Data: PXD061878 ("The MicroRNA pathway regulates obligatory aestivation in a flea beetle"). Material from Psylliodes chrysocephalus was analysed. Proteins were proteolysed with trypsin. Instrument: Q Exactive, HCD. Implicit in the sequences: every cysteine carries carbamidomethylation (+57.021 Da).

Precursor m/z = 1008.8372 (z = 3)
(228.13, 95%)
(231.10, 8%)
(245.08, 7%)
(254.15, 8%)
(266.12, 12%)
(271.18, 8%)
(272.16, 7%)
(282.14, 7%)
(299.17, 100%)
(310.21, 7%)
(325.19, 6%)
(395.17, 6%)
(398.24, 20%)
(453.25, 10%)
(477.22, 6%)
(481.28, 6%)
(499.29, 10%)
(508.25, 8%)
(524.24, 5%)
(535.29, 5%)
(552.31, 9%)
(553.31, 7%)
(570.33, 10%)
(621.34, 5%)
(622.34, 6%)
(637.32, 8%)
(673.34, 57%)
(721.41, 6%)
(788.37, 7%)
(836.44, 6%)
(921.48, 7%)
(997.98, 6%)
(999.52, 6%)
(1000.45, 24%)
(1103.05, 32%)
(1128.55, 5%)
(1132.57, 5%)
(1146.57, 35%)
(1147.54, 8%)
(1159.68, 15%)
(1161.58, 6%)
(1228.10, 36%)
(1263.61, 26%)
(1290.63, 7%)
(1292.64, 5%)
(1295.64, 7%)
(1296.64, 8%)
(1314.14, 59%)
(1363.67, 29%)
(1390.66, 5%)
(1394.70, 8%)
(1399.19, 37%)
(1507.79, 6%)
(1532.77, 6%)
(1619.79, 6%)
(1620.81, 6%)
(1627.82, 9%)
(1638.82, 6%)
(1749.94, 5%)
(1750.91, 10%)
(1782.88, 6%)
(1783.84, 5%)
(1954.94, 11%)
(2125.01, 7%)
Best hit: NIAVTAYSPLGSPDRPWAKPDDPVLTED [99%]
Molecular formula: C135H206N34O45; Precursor mass error: +0.7 ppm; Share of listed intensity explained: 76%; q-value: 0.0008; Protein match: NADP-dependent oxidoreductase domain-containing protein (PSYICH_LOCUS1266, A0A9P0CCY1); Species: Psylliodes chrysocephalus; Observed mass: 3023.490 Da; Stretches of unproven order: N1-I2, P9-L10, G11-D14, R15-A18, P20-D21, P23-V24, L25-D28
Marked peaks: {"477.22": "y4", "673.34": "y6 +PV", "788.37": "y7 +D", "1000.45": "y9 +PD", "1128.55": "y10 +K", "1638.82": "y14", "997.98": "y18²⁺", "1103.05": "y20²⁺ +PL", "1146.57": "y21²⁺ +S", "1228.10": "y22²⁺ +Y", "1263.61": "y23²⁺ +A", "1314.14": "y24²⁺ +T", "1363.67": "y25²⁺ +V", "1399.19": "y26²⁺ +A", "228.13": "b2 +NI", "299.17": "b3 +A", "398.24": "b4 +V", "499.29": "b5 +T", "570.33": "b6 +A", "245.08": "y2-H2O", "1620.81": "y14-H2O", "1390.66": "y26-NH3²⁺", "282.14": "b3-NH3", "481.28": "b5-H2O", "552.31": "b6-H2O", "553.31": "b6-NH3", "271.18": "a3", "231.10": "TE internal", "254.15": "AVT-H2O internal", "272.16": "AVT internal", "310.21": "PVL internal", "524.24": "PDDPV internal", "637.32": "PDDPVL internal"}